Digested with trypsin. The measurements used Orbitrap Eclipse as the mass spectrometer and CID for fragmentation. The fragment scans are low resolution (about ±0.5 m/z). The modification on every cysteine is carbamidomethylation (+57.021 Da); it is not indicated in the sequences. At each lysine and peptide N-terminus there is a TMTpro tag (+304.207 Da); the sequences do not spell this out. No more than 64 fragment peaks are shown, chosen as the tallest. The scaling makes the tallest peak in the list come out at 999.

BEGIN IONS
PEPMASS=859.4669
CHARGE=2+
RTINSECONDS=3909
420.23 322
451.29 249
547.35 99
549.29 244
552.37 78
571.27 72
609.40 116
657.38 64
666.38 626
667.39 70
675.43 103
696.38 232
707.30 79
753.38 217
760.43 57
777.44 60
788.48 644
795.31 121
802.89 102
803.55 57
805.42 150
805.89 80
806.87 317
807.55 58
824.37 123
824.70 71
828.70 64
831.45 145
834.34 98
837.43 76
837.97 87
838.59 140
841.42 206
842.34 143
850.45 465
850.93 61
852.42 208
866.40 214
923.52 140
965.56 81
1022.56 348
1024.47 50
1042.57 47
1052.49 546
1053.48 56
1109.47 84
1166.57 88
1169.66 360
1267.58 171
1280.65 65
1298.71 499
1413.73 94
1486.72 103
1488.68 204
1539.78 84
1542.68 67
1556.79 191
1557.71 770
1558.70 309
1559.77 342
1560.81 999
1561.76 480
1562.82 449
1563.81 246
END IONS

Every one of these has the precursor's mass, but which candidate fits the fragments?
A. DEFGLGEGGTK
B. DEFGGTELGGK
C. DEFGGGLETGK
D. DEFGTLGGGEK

Answer: A (DEFGLGEGGTK). Number of matched b and y ions: 20 for A, 11 for B, 12 for C and 11 for D.

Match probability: 0.99
Peaks accounted for:
| m/z | ion |
|---|---|
| 420.23 | b1 |
| 451.29 | y1 |
| 549.29 | b2 |
| 552.37 | y2 |
| 609.40 | y3 |
| 666.38 | y4 |
| 667.39 | y4 M+1 |
| 696.38 | b3 |
| 753.38 | b4 |
| 777.44 | y5-H2O |
| 795.31 | y5 |
| 850.45 | parent-H2O 2+ |
| 852.42 | y6 |
| 866.40 | b5 |
| 923.52 | b6 |
| 965.56 | y7 |
| 1022.56 | y8 |
| 1024.47 | a7 |
| 1052.49 | b7 |
| 1053.48 | b7 M+1 |
| 1109.47 | b8 |
| 1166.57 | b9 |
| 1169.66 | y9 |
| 1267.58 | b10 |
| 1280.65 | y10-H2O |
| 1298.71 | y10 |